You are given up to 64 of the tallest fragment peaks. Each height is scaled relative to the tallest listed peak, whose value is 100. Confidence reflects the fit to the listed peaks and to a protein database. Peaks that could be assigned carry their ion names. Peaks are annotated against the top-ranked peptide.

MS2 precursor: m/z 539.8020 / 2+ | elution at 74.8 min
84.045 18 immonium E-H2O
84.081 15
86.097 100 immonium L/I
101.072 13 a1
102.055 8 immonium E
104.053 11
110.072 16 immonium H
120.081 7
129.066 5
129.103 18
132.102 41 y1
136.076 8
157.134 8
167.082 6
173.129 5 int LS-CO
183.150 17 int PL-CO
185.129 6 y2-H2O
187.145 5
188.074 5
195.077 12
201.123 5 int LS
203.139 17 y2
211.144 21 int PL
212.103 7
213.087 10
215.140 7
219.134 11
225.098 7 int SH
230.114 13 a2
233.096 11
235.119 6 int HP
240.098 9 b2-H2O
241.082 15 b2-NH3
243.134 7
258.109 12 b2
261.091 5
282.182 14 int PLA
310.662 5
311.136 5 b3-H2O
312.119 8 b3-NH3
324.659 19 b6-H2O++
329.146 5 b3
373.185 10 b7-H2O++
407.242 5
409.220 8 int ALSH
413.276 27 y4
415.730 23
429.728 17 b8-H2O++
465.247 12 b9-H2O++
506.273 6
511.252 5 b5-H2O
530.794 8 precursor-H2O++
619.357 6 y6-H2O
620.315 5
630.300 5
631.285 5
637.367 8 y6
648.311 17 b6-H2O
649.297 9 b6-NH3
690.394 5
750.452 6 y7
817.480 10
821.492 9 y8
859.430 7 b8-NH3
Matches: {"QEALSHPLAL": "99%"}
Modifications: none; Molecular formula: C48H79N13O15; Theoretical neutral mass: 1077.5819 Da; Mass error: +7.0 ppm; Matched intensity: 70%; Bond coverage: 6 of 9; Protein's organism: Homo sapiens; Neutral mass: 1077.589 Da; Order not shown by the fragments: Q1-E2, S5-H6, P7-L8

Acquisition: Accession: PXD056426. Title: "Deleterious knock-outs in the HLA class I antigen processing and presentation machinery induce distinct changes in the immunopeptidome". The origin of the sample is Homo sapiens. Sample details: strain: HAP1; material: cultured cells; extract: HLA class I immunopeptides (W6/32 immunoprecipitation). Which protease was used? None; the peptides were measured undigested. The instrument was Q Exactive HF, and the fragmentation method was HCD.